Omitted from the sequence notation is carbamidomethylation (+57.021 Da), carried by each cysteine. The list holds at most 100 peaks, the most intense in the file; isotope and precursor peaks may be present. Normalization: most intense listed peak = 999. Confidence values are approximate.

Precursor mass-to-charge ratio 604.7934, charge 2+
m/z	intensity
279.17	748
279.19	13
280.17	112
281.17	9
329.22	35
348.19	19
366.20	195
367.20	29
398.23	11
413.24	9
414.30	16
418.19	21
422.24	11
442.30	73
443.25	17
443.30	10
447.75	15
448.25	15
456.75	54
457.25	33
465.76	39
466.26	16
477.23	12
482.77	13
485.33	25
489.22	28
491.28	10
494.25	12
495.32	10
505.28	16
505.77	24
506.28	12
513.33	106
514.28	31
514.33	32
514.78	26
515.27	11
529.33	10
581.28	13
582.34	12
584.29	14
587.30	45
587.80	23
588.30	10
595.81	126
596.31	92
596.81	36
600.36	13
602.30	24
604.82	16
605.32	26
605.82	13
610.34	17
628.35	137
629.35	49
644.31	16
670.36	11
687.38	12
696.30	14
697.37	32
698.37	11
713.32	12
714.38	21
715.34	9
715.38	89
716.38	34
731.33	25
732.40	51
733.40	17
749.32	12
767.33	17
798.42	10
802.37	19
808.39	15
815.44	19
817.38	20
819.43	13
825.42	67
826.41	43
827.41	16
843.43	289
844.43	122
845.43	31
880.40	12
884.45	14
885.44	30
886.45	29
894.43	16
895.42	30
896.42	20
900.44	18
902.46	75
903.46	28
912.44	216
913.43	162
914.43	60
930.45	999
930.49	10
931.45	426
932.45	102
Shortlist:
- KAELADSQSPY (near certain)
PTMs: none | Formula: C52H81N13O20 | Calculated monoisotopic mass: 1207.5721 Da | Precursor error: +0.1 ppm | Matched intensity: 60% | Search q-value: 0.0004 | Source protein: Interphotoreceptor matrix proteoglycan 1 (IMPG1, Q17R60) | Residues whose order the peaks leave open: K1-E3, P10-Y11
Peak annotations: y2 (279.17) | b3 (329.22) | y3 (366.20) | y3 isotope (367.20) | b4 (442.30) | b4 isotope (443.25) | a5 (485.33) | b5 (513.33) | b5 isotope (514.28) | p-H2O^2 (595.81) | b6 (628.35) | b6 isotope (629.35) | b7-H2O (697.37) | b7 (715.38) | b7 isotope (716.38) | b8-H2O (825.42) | b8 (843.43) | b8 isotope (844.43) | a9 (902.46) | b9-H2O (912.44) | b9 (930.45)

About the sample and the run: The sample material stems from Homo sapiens. Retina homogenised, reduced/alkylated, in-solution digestion with trypsin, chymotrypsin or LysC+AspN; Evosep One C18 (30 samples/day), timsTOF Pro 2, positive mode dda-PASEF. Experimental condition: material: neural retina; clinical group: healthy (no visual impairment). The protease used was chymotrypsin. The instrument used was timsTOF Pro 2. Fragment m/z values are accurate only to about 0.5.